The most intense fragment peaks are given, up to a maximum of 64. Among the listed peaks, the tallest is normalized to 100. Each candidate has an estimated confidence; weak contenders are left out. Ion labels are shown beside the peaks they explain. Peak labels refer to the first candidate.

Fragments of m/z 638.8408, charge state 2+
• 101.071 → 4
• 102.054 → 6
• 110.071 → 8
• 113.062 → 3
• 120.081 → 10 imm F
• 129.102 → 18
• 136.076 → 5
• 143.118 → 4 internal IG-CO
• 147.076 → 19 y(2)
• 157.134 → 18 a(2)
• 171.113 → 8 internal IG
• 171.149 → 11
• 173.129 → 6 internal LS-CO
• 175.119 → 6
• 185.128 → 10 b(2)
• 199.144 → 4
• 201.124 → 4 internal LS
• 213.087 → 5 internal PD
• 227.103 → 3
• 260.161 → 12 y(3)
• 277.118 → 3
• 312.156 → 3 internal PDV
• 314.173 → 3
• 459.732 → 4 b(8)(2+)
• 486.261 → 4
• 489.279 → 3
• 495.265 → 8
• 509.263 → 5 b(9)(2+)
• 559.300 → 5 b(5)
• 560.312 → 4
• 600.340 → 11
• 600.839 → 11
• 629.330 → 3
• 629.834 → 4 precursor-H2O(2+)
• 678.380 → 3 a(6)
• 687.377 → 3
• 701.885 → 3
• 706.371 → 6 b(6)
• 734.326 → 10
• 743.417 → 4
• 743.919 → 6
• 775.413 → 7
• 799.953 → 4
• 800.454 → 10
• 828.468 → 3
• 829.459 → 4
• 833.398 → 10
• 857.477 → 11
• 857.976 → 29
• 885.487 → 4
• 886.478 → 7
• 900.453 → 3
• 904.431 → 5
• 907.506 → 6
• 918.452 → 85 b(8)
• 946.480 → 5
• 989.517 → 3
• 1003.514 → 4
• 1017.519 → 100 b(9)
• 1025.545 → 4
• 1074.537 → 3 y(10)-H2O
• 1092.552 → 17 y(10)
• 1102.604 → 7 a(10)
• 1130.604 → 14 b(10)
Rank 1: ALSMRFPDVIGA (confidence 99%)
Molecular formula: C57H93N15O16S | Backbone bonds with an ion: 6 of 11 | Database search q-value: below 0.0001 | Organism: Akkermansia muciniphila

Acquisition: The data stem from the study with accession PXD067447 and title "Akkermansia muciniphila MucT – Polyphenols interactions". Species of origin: Akkermansia muciniphila ATCC BAA-835. Experimental condition: strain: MucT (ATCC BAA-835); material: cells; medium: basal medium; treatment: vehicle control; time: 21 h. Protease used: trypsin. Measured on Orbitrap Exploris 480 (HCD).